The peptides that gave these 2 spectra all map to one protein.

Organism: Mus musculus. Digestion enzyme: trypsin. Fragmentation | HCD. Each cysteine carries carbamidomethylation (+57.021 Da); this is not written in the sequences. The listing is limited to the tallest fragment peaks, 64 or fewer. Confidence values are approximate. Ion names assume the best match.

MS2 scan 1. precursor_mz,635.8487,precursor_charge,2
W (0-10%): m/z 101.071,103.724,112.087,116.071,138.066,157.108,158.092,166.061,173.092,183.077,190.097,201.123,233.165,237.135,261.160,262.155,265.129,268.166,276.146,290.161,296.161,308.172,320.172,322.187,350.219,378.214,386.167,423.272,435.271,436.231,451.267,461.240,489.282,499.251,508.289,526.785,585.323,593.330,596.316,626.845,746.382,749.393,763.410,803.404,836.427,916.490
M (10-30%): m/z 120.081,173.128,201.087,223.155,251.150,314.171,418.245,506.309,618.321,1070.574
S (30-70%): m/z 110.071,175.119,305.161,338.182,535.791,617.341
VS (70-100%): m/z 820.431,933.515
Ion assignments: 820.431 = y7, 933.515 = y8, 110.071 = H immonium, 535.791 = y9 2+, 338.182 = b3, 175.119 = y1, 305.161 = y2-NH3, 617.341 = y5-H2O, 506.309 = y4, 251.150 = internal HL, 1070.574 = y9, 173.128 = a2, 223.155 = internal HL-CO, 201.087 = internal EA, 314.171 = internal EAI, 618.321 = y5-NH3, 120.081 = F immonium, 418.245 = y3-NH3, 158.092 = y1-NH3, 763.410 = y6, 320.172 = b3-H2O, 322.187 = y2, 451.267 = b4, 237.135 = internal VH, 526.785 = y9-H2O 2+, 296.161 = internal EAI-H2O, 435.271 = y3, 261.160 = internal IF, 112.087 = R-NH3 immonium, 201.123 = b2, 803.404 = y7-NH3, 233.165 = internal IF-CO, 836.427 = b8, 585.323 = y10 2+, 173.092 = internal EA-CO, 423.272 = a4, 386.167 = internal GQEA, 436.231 = internal HLGQ, 308.172 = internal HLG, 183.077 = internal EA-H2O, 101.071 = Q immonium, 461.240 = internal EAIF, 916.490 = y8-NH3, 350.219 = internal VHL, 157.108 = y1-H2O, 626.845 = precursor-H2O 2+, 508.289 = b5, 489.282 = y4-NH3, 746.382 = y6-NH3
Likeliest peptide: TVHLGQEAIFR
Posterior probability: 99%

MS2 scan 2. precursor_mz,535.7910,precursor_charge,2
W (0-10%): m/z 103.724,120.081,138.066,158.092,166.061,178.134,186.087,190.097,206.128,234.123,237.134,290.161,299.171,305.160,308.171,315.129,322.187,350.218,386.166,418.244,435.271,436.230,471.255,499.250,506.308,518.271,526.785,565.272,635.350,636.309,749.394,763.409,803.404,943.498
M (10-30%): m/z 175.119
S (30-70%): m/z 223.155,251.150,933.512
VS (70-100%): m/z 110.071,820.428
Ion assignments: 110.071 = H immonium, 820.428 = y7, 223.155 = a2, 251.150 = b2, 933.512 = y8, 175.119 = y1, 506.308 = y4, 526.785 = precursor-H2O 2+, 290.161 = b3-H2O, 635.350 = y5, 763.409 = y6, 305.160 = y2-NH3, 386.166 = internal GQEA, 322.187 = y2, 120.081 = F immonium, 803.404 = y7-NH3, 636.309 = b6, 436.230 = b4, 158.092 = y1-NH3, 749.394 = b7, 186.087 = internal GQ, 308.171 = b3, 435.271 = y3, 565.272 = b5, 315.129 = internal GQE, 418.244 = y3-NH3, 299.171 = internal LGQ
Likeliest peptide: HLGQEAIFR
Posterior probability: 99%

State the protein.
Alpha-1B-glycoprotein (A1bg, Q19LI2).

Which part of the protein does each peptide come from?
TVHLGQEAIFR (430-440), HLGQEAIFR (432-440).

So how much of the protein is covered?
Of the 512 residues in the protein, the peptides cover 11, or 2%.